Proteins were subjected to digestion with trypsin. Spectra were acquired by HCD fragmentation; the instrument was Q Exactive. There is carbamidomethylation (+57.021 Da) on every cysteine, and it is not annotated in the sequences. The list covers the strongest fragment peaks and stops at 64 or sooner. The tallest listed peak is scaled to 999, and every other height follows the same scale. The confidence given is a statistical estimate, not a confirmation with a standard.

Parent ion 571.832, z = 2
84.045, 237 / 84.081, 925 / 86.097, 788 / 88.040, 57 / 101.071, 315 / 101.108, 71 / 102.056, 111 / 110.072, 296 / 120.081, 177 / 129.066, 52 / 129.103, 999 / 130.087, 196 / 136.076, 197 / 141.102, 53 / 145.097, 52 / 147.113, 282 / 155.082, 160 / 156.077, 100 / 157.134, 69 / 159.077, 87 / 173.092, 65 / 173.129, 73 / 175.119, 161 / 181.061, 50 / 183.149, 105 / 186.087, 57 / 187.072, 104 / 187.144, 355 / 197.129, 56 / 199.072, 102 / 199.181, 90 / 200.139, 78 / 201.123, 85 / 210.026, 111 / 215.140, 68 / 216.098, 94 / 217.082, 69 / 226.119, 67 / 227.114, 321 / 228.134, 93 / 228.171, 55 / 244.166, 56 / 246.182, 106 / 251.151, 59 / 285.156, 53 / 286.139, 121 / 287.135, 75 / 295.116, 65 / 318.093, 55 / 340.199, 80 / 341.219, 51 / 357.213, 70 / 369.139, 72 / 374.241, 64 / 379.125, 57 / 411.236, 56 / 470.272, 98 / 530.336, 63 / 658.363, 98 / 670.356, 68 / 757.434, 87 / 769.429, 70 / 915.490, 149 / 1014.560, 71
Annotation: 147.11 -> y1+ +K, 246.18 -> y2+ +V, 374.24 -> y3+ +Q, 530.34 -> y5+ +GV, 915.49 -> y9+, 1014.56 -> y10+ +V, 228.17 -> b2+ +KV, 670.36 -> b7+, 769.43 -> b8+ +V, 129.10 -> y1-H2O+, 130.09 -> y1-NH3+, 357.21 -> y3-NH3+, 101.11 -> a1+, 84.05 -> Imm-Q-NH3, 84.08 -> Imm-K-NH3, 88.04 -> Imm-D, 101.07 -> Imm-Q
Likeliest peptide: KVGDNVGVQVK (highly likely, 90%)
PTMs: none | Molecular formula: C49H87N15O16 | Theoretical neutral mass: 1141.6455 Da | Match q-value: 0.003 | Stretches of unproven order: G3-V6